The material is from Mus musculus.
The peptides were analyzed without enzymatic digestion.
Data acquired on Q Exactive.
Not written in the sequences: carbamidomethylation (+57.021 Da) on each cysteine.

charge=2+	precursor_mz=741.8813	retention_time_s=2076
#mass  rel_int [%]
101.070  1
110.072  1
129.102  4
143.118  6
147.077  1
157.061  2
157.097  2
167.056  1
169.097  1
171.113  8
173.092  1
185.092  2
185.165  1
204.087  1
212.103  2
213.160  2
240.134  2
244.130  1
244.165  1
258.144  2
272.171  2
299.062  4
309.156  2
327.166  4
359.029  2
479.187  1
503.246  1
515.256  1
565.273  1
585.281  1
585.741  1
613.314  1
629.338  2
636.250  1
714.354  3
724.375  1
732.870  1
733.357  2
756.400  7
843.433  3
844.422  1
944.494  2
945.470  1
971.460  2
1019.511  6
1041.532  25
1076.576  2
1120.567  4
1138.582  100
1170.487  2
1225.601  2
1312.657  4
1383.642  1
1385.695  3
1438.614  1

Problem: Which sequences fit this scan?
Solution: {"AVSSPPTSPRPGSAAT": 0.99}

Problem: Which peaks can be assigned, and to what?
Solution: 143.118 a2 | 157.097 int SP-CO | 171.113 b2 | 173.092 y2-H2O | 185.092 int SP | 240.134 b3-H2O | 244.130 y3-H2O | 258.144 b3 | 327.166 b4-H2O | 503.246 y6 | 613.314 y13^2+ | 732.870 parent-H2O^2+ | 733.357 parent-NH3^2+ | 756.400 y8 | 843.433 y9 | 944.494 y10 | 1041.532 y11 | 1120.567 y12-H2O | 1138.582 y12 | 1225.601 y13 | 1312.657 y14